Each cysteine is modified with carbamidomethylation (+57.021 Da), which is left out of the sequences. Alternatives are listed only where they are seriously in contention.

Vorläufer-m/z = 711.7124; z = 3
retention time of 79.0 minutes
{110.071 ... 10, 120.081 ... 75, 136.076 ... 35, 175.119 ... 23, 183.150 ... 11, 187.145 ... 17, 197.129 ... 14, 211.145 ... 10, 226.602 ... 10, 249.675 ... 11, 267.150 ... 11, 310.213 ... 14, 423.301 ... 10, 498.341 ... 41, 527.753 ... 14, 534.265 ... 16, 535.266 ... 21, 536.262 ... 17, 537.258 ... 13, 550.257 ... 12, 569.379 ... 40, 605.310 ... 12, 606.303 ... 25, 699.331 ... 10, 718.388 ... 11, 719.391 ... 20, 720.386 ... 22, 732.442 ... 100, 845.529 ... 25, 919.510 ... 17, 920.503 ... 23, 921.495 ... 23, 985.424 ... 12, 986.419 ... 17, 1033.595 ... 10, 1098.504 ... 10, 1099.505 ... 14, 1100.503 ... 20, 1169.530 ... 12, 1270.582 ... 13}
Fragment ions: 175.119 is y1+, 498.341 is y4+, 249.675 is y4++, 569.379 is y5+, 732.442 is y6+, 845.529 is y7+, 1033.595 is y9+, 197.129 is b2+, 310.213 is b3+, 423.301 is b4+, 1100.503 is b10+, 1169.530 is b11-H2O+, 1270.582 is b12-H2O+, 183.150 is int PI-CO, 211.145 is int PI, 120.081 is immonium F, 136.076 is immonium Y
Possible peptides:
- VPIICTGN(-17.03)DFSTLYAPLIR - 0.70
Neutral mass: 2132.115 Da

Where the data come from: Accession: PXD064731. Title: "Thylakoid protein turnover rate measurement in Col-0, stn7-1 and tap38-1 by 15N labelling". The sample was obtained from Arabidopsis thaliana. Proteolysis was carried out with trypsin. Acquisition: HCD on Orbitrap Exploris 240.